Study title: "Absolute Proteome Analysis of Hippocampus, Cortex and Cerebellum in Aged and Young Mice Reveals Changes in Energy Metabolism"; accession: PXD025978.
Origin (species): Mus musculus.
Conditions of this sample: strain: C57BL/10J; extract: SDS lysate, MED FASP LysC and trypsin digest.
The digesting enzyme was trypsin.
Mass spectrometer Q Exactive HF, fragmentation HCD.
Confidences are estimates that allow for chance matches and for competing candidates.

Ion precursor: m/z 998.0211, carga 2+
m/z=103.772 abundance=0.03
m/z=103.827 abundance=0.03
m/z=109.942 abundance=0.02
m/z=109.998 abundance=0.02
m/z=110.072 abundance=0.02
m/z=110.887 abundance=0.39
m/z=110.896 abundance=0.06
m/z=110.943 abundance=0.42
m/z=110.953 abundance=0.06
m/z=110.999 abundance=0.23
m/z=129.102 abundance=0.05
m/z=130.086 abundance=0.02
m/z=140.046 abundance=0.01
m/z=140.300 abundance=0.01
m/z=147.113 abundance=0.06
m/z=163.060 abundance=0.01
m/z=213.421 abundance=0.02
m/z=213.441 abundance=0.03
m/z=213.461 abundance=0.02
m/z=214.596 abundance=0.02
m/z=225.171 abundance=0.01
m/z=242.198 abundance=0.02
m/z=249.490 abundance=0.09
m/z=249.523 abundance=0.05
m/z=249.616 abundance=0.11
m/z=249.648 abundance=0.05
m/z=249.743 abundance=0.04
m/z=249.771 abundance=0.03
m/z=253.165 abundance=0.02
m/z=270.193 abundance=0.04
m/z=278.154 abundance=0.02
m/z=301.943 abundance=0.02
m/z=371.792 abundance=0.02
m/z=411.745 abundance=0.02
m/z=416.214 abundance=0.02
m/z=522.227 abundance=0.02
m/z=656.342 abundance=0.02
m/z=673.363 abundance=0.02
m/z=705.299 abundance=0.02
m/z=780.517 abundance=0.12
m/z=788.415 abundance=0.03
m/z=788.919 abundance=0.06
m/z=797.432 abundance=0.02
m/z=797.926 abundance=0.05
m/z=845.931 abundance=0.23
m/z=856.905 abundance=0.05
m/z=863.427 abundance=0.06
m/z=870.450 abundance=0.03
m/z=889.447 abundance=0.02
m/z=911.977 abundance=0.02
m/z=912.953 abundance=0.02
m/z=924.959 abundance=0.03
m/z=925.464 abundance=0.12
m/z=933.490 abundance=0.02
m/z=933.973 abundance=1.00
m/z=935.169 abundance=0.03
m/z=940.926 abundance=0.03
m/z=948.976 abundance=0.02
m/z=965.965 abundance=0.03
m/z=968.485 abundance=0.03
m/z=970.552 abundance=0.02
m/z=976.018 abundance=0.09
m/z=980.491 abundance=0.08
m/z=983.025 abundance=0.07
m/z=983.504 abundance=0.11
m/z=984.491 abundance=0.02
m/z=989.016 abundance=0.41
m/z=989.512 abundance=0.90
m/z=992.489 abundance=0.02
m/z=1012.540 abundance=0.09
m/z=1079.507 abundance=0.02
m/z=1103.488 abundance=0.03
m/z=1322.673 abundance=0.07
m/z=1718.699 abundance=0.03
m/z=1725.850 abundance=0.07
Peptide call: RIPQSTLSEFYPRDSAK [high]
Modified residues: none | Precursor mass error: +2.8 ppm | Backbone bonds with an ion: 7 of 16 | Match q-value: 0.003 | Source protein: V-type proton ATPase subunit B, brain isoform (Atp6v1b2, P62814) | Species: Mus musculus | Residues the ladder does not order: R1-I2, P3-E9, F10-Y11, P12-R13
Peak identities:
| m/z | ion |
|---|---|
| 129.102 | y1-18 |
| 130.086 | y1-17 |
| 147.113 | y1 |
| 242.198 | a2 |
| 253.165 | b2-17 |
| 270.193 | b2 |
| 656.342 | y6-17 |
| 673.363 | y6 |
| 788.415 | b13^2 |
| 788.919 | b13^2 iso1 |
| 845.931 | b14^2 |
| 863.427 | y15^2 |
| 889.447 | b15^2 |
| 924.959 | b16^2 |
| 983.504 | y8 |
| 989.016 | prec-18^2 |
| 989.512 | prec-17^2 |
| 1012.540 | b9 |
| 1322.673 | b11 |
| 1725.850 | y15 |